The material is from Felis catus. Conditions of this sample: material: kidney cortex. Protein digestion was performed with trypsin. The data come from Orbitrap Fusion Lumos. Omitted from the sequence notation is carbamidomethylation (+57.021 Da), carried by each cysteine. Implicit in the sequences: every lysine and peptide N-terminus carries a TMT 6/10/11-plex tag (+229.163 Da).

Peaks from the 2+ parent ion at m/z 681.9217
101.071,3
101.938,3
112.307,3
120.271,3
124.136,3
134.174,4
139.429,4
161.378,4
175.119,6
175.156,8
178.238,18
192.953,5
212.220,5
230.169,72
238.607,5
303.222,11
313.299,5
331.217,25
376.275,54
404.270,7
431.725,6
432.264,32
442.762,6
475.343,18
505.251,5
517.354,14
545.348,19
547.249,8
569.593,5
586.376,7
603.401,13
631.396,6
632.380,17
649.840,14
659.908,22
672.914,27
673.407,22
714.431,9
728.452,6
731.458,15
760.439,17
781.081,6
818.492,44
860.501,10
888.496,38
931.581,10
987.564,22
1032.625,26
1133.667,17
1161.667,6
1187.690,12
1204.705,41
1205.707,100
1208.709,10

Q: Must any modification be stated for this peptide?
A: No, nothing to report.

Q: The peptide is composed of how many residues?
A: Residue count: 8.

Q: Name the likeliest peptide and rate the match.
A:
#1 TTISQQVK (confident, 99%)

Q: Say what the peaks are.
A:
376.28: y1+
475.34: y2+
603.40: y3+
731.46: y4+
818.49: y5+
931.58: y6+
1032.63: y7+
331.22: b1+
432.26: b2+
545.35: b3+
632.38: b4+
760.44: b5+
888.50: b6+
987.56: b7+
586.38: y3-NH3+
714.43: y4-NH3+
303.22: a1+
404.27: a2+
517.35: a3+
860.50: a6+
672.91: precursor-H2O++
673.41: precursor-NH3++
101.07: immonium Q
230.17: tag ion

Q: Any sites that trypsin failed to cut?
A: None.